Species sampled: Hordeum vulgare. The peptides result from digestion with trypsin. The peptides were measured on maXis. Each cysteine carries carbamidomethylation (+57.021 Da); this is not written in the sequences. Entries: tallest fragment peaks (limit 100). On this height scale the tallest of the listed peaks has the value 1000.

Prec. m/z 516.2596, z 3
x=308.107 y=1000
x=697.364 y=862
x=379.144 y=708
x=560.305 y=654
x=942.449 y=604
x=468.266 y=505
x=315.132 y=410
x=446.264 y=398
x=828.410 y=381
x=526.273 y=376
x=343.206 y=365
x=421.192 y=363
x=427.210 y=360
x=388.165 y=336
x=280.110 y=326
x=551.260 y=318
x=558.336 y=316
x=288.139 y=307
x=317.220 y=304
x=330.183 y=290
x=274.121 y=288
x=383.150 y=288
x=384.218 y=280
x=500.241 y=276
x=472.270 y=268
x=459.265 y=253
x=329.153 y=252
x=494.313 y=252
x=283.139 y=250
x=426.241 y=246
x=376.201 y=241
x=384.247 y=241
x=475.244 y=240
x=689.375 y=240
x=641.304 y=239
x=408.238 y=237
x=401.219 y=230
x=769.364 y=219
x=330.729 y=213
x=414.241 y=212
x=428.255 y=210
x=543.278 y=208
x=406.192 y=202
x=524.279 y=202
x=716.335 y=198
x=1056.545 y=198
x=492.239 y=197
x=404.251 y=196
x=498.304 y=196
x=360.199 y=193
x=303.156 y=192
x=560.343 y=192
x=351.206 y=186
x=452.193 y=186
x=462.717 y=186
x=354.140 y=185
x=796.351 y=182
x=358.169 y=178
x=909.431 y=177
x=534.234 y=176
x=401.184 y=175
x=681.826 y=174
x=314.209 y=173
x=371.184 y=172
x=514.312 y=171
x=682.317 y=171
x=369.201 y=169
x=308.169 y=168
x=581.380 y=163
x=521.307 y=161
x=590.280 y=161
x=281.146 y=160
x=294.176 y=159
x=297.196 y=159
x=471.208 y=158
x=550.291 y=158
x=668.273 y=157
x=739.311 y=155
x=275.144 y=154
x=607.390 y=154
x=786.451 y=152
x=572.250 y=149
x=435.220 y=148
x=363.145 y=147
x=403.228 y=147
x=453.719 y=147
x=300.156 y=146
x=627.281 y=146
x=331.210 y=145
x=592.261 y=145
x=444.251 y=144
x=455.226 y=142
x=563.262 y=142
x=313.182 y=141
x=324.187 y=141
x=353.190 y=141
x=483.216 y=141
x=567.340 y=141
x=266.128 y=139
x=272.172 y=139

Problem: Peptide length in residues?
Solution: 13 amino acid residues.

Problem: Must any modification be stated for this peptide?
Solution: No modification to report.

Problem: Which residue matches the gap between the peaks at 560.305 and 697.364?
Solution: A residue mass of 137.059, that of histidine (H), matches the observed gap of 137.059.

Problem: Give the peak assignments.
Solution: 317.220 = y3 +AVK, 446.264 = y4 +E, 560.305 = y5 +N, 697.364 = y6 +H, 828.410 = y7 +M, 942.449 = y8 +N, 681.826 = y11 2+ +FCL, 492.239 = b4, 551.260 = b9 2+, 428.255 = y4-H2O, 543.278 = y5-NH3, 406.192 = y7-NH3 2+, 462.717 = y8-H2O 2+

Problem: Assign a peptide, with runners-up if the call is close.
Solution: IAFCLNMHNEAVK, 0.99

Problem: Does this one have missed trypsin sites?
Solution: Zero.

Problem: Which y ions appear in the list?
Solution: y3, y4, y5, y6, y7, y8 and y11.

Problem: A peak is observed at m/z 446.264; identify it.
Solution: mz=446.264; ion=y4; description=the last 4 residues (EAVK), charge 1+

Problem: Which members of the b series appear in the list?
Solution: b4 and b9.